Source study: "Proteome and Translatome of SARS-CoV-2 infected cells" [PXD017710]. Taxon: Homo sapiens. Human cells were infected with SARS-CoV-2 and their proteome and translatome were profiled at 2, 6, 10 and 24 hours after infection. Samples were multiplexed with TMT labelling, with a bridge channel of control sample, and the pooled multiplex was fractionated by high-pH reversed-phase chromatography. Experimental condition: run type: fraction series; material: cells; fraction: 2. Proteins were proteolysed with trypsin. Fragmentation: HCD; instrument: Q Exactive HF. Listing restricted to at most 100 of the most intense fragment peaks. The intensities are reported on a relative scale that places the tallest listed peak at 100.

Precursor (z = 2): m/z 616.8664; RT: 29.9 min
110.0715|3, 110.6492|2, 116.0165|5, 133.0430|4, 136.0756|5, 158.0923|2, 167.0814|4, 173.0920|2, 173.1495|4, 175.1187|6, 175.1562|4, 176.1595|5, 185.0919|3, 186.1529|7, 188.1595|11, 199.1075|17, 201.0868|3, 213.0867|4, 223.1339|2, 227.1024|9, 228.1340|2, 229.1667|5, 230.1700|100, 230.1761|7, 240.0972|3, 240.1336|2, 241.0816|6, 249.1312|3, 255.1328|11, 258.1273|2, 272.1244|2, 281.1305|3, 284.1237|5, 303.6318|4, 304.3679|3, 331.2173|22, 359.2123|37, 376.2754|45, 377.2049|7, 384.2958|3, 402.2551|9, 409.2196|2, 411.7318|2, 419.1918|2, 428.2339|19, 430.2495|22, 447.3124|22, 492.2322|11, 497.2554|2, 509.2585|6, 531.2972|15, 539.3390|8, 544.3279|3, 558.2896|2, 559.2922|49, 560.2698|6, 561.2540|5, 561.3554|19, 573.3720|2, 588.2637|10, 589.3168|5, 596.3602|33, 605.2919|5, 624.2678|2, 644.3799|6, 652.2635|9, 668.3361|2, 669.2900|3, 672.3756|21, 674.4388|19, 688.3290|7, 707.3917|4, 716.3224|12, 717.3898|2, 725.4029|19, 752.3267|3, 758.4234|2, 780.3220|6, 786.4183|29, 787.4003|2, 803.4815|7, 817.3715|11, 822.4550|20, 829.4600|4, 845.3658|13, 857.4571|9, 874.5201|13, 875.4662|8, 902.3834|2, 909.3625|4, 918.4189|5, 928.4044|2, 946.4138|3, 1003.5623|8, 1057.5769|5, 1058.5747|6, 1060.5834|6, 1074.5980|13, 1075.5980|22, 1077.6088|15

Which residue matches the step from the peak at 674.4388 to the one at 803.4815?
Here the gap is 129.0427, a match for glutamate (E) with its residue mass of 129.0426.

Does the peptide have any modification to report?
Reportable modification: yes; a TMT 6/10/11-plex tag on the N-terminus and a TMT 6/10/11-plex tag on K7.

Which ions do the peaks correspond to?
m/z 230.1700: whole tag
m/z 331.2173: a1
m/z 359.2123: b1
m/z 376.2754: y1
m/z 402.2551: a2
m/z 430.2495: b2
m/z 447.3124: y2
m/z 531.2972: a3
m/z 544.3279: y3-NH3
m/z 559.2922: b3
m/z 561.3554: y3
m/z 644.3799: a4
m/z 672.3756: b4
m/z 674.4388: y4
m/z 758.4234: a5
m/z 786.4183: b5
m/z 803.4815: y5
m/z 829.4600: a6
m/z 857.4571: b6
m/z 874.5201: y6

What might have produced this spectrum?
- (+229.16)-EAELNAK(+229.16) (very high, 99%)